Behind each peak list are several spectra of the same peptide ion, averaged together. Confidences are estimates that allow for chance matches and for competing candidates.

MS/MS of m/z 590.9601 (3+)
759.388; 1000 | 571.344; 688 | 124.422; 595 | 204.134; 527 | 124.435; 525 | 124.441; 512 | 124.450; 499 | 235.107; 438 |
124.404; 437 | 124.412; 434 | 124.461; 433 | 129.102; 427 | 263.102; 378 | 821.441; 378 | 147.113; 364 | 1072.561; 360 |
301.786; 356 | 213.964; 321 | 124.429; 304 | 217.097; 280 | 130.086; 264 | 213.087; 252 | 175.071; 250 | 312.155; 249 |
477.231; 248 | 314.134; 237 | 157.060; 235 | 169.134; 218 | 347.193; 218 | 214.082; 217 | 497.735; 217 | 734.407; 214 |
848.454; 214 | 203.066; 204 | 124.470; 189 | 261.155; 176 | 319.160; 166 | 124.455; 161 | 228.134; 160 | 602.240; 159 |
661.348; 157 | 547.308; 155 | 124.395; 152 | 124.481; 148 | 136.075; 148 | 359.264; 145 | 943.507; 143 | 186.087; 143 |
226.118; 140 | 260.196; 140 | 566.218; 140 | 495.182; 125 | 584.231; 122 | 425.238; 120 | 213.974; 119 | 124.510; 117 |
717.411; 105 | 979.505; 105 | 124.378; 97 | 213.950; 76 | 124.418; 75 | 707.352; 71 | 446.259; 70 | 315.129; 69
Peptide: FDTPTHPNSLALSADGK 90%
Modifications: none
Molecular formula: C77H119N21O27
Calculated mass: 1769.8584 Da
Protein: Uncharacterized protein YncE (yncE, P76116)
Order taken from the database: F1-D2, T3-H6, P7-L10, A11-L12, S13-A14
Marked peaks: 204.13 -> y2, 235.11 -> a2, 129.10 -> y1-H2O, 263.10 -> b2, 147.11 -> y1, 1072.56 -> y11, 130.09 -> y1-NH3, 477.23 -> y5, 319.16 -> y3, 661.35 -> y7

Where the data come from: Source species: Escherichia coli. Fragmentation method: HCD.